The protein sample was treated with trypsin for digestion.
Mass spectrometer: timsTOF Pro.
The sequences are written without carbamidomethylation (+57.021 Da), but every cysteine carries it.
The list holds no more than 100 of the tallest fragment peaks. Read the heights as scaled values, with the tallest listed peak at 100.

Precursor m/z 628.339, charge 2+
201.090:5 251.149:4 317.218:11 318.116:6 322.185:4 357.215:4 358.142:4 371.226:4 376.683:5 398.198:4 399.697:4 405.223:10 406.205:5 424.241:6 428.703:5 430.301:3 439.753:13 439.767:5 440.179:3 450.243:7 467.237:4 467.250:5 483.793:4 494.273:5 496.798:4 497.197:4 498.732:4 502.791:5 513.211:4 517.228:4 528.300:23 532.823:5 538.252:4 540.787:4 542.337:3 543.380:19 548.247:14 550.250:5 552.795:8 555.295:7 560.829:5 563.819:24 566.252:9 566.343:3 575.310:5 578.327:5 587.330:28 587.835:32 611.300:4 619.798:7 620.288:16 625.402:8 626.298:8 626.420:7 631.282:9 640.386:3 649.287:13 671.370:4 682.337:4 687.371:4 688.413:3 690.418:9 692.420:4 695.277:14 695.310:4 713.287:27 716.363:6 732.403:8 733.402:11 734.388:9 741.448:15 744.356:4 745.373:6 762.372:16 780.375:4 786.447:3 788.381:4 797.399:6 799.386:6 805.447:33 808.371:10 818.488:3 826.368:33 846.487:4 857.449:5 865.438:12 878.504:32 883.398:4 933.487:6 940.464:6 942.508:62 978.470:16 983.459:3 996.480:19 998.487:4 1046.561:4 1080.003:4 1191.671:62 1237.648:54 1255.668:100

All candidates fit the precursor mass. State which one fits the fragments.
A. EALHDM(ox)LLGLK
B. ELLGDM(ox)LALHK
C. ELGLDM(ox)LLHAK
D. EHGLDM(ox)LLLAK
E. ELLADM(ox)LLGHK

A fits best.

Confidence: 99%
Assigned peaks: {"b2": 201.090, "y3": 317.218, "ALH internal": 322.185, "y4": 430.301, "LHDM(ox) internal": 513.211, "y9^2+": 528.300, "y5": 543.380, "b5-H2O": 548.247, "b10^2+": 555.295, "y10^2+": 563.819, "b5": 566.252, "y6-CH4SO": 626.420, "y6": 690.418, "b6-H2O": 695.277, "b6": 713.287, "y7-CH4SO": 741.448, "b7-CH4SO": 762.372, "y7": 805.447, "b7-H2O": 808.371, "b7": 826.368, "y8-CH4SO": 878.504, "y8": 942.508, "b9-H2O": 978.470, "b9": 996.480, "p": 1255.668}